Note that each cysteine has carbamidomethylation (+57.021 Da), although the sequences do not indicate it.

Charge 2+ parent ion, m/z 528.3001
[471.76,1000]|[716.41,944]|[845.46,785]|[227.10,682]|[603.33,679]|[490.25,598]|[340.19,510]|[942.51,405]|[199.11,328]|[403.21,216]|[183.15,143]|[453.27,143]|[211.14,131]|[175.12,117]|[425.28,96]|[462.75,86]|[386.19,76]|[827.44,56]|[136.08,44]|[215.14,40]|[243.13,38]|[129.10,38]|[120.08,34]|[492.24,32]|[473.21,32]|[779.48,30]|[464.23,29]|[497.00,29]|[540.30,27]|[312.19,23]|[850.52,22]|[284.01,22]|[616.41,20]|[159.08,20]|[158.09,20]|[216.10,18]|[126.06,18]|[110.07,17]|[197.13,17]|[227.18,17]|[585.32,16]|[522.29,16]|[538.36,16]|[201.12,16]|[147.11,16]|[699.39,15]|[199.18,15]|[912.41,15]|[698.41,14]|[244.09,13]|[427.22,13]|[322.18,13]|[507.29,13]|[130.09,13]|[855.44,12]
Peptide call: IPELLSPMR
Est. probability: 0.99
Mods: none
Intensity explained: 93%
Backbone bonds with an ion: 7 of 8
Protein: Protein OS-9 (OS9, Q13438)
Position in protein: 98-106
Taxon: Homo sapiens
Residues the ladder does not order: P7-M8
Labelled peaks: 175.12 (y1); 403.21 (y3); 490.25 (y4); 603.33 (y5); 716.41 (y6); 845.46 (y7); 942.51 (y8); 471.76 (y8^2); 211.14 (b2); 340.19 (b3); 453.27 (b4); 158.09 (y1-17); 386.19 (y3-17); 473.21 (y4-17); 585.32 (y5-18); 698.41 (y6-18); 699.39 (y6-17); 827.44 (y7-18); 462.75 (y8-18^2); 322.18 (b3-18); 183.15 (a2); 312.19 (a3); 425.28 (a4); 199.11 (internal PE-28); 199.18 (internal LL-28); 201.12 (internal LS); 215.14 (internal EL-28); 227.10 (internal PE); 227.18 (internal LL); 243.13 (internal EL); 540.30 (internal PELLS)

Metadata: The sample originates from Homo sapiens. Which fragmentation method? HCD.